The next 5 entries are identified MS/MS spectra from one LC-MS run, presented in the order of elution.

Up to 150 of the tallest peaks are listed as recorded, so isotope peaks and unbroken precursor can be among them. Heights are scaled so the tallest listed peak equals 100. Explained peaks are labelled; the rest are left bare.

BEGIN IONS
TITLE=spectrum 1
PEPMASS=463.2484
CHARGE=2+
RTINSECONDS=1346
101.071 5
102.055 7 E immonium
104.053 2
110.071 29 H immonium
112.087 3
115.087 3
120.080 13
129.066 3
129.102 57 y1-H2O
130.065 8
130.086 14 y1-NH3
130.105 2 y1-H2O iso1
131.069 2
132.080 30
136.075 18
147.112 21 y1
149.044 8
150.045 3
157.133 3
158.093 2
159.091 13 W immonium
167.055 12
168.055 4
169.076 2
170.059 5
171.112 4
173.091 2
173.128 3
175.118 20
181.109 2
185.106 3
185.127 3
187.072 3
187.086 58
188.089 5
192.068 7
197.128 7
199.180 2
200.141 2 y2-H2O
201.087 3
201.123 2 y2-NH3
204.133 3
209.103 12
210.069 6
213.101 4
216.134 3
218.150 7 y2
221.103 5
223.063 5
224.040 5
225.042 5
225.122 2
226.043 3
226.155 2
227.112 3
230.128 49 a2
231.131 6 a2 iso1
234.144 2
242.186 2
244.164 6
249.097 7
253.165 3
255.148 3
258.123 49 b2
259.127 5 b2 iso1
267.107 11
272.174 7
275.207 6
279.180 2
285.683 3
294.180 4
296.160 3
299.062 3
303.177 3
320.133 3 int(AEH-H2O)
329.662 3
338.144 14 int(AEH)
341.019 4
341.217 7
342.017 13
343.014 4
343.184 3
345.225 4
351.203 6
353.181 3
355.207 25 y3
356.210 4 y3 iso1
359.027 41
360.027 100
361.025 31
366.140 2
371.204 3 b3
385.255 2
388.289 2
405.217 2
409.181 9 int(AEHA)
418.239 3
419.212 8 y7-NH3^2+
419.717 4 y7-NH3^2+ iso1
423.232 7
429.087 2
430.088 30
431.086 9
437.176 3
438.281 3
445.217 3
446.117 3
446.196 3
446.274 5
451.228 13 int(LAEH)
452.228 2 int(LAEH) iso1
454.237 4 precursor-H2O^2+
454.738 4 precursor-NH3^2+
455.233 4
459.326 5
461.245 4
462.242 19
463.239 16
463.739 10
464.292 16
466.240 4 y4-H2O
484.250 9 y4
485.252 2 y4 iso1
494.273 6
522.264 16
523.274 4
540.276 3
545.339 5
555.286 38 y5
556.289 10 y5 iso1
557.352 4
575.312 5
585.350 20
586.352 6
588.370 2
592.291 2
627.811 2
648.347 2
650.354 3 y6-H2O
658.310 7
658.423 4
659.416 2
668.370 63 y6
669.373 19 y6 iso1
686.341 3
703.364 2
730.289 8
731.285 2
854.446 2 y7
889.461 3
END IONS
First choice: AWLAEHAK [almost certain, 99%]
Matched intensity: 37%

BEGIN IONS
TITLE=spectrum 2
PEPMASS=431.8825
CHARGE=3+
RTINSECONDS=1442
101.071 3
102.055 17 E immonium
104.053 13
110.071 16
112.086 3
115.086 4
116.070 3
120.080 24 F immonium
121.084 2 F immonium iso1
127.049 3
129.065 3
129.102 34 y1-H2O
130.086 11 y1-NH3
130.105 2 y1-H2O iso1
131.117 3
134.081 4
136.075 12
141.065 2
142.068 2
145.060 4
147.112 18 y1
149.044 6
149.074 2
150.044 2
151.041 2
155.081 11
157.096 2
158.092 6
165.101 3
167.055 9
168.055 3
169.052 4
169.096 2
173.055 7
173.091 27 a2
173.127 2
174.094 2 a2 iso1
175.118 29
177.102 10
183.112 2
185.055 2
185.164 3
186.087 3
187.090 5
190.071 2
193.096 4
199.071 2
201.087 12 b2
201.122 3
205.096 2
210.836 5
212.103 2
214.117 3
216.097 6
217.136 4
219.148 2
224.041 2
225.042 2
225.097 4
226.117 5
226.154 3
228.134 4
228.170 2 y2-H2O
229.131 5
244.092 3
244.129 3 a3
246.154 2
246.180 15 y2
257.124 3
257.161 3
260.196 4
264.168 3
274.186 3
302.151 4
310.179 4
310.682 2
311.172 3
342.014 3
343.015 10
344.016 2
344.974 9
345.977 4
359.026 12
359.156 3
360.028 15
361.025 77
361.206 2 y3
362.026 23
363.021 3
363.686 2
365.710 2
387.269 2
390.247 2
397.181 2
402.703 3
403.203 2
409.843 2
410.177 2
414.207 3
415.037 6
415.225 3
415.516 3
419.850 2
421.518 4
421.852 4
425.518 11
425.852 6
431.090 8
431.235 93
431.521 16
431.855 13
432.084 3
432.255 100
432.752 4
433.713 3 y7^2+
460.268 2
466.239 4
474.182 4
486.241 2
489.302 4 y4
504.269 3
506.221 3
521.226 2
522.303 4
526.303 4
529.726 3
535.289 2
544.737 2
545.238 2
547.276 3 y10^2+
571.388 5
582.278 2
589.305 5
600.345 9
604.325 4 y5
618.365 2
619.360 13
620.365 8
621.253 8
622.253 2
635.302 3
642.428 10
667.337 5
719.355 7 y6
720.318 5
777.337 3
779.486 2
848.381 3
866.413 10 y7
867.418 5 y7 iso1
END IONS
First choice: AEAGVFDDKDVK [almost certain, 99%]
Matched intensity: 19%

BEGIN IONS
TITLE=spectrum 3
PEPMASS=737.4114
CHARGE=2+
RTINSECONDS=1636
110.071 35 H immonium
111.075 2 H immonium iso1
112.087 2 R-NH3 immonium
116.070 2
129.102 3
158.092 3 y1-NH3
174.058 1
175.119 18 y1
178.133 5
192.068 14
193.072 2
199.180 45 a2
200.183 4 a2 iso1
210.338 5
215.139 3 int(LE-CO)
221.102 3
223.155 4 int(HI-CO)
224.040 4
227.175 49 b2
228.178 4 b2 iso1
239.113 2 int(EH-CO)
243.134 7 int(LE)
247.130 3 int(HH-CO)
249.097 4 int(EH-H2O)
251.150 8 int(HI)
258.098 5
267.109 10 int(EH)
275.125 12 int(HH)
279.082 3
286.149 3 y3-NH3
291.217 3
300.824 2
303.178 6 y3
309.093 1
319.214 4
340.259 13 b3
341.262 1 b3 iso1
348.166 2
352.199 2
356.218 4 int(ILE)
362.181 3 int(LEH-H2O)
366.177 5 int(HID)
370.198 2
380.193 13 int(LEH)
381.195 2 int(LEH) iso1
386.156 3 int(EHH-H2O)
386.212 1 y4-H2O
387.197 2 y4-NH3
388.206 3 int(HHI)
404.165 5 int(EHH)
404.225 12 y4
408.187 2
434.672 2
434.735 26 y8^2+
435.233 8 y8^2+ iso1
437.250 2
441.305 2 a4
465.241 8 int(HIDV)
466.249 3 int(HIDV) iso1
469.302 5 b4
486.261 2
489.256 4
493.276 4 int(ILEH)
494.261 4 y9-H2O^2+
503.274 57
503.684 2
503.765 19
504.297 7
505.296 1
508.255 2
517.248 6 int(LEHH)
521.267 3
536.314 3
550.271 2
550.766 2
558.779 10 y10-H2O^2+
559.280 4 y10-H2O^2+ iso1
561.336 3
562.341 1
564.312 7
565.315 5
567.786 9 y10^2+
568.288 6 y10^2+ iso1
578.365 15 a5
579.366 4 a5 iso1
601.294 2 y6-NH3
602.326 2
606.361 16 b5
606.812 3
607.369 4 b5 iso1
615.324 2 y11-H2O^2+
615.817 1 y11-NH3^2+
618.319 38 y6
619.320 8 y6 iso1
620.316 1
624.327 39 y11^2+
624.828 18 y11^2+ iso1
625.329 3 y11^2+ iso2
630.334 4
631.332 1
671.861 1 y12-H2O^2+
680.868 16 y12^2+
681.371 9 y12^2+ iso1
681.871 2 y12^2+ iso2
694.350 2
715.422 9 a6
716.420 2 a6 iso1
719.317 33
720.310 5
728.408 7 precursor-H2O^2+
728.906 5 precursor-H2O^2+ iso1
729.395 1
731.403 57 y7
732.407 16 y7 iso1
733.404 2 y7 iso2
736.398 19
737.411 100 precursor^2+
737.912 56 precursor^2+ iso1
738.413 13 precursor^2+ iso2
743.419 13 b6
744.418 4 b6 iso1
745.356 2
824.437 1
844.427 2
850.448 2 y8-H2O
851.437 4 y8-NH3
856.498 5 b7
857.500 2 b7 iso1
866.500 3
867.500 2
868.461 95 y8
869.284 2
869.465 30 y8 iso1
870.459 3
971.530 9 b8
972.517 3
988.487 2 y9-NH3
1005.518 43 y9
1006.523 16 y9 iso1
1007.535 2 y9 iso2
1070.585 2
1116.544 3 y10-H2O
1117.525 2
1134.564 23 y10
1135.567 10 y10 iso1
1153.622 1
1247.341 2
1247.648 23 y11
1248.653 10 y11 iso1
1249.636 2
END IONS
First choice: IILEHHIDVTGAR [almost certain, 99%]
Matched intensity: 80%

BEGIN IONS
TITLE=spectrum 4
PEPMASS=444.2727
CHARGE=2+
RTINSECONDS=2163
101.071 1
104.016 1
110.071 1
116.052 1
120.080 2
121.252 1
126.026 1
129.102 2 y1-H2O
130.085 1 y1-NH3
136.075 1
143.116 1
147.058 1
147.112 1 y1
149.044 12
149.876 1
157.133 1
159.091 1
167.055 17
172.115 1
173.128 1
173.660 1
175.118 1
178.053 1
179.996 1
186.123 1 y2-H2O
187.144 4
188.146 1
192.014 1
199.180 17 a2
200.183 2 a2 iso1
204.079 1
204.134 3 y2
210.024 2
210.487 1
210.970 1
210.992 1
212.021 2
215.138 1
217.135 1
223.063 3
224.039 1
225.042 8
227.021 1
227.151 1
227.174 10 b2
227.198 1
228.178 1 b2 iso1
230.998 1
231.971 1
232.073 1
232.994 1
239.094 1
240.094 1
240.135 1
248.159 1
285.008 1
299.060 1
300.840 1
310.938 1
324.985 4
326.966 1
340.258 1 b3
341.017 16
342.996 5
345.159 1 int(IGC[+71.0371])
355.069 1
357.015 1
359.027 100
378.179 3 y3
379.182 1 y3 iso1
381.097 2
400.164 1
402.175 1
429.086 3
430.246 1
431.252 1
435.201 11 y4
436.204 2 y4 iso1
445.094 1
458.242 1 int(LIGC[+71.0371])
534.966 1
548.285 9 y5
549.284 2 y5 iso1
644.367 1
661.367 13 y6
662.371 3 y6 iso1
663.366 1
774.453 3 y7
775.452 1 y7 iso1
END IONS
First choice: ILLIGC[+71.0371]GK [highly likely, 90%]

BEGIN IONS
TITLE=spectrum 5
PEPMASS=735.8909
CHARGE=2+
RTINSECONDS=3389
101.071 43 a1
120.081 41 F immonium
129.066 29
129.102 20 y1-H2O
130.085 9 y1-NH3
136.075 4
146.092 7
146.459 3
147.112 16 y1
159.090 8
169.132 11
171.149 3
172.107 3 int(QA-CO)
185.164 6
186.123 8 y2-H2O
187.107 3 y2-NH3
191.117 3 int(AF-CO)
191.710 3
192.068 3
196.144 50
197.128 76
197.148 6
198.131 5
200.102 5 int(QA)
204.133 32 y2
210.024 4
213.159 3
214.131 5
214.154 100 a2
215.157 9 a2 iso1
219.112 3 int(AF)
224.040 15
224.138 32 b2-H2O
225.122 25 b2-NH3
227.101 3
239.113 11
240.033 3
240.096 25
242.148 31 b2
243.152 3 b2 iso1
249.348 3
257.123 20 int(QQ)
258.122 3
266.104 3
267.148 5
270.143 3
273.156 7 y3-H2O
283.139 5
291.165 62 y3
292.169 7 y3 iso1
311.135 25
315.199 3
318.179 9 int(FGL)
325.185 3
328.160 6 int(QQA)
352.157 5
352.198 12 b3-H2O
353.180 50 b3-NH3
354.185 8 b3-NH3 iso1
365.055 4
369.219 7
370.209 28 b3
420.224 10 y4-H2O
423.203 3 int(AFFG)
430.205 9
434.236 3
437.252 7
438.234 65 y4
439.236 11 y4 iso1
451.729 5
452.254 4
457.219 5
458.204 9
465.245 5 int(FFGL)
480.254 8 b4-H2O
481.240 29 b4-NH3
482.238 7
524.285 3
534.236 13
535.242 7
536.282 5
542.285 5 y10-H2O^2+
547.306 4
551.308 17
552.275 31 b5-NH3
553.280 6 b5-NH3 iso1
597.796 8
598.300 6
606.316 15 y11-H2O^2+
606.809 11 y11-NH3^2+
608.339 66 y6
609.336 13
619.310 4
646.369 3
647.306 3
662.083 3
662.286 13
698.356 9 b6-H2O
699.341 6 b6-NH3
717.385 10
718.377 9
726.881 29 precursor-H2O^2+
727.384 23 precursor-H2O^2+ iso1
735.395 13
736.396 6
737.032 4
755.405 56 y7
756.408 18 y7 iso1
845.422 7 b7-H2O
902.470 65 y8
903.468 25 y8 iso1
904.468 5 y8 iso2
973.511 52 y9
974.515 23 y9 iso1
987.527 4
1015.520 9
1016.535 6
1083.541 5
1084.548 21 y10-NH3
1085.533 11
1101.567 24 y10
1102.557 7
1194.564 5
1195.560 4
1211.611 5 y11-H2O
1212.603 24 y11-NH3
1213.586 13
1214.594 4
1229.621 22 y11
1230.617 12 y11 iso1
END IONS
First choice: QIQQAFFGLFSGK [almost certain, 99%]
Matched intensity: 68%

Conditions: Digest: trypsin. MS instrument: Q Exactive HF.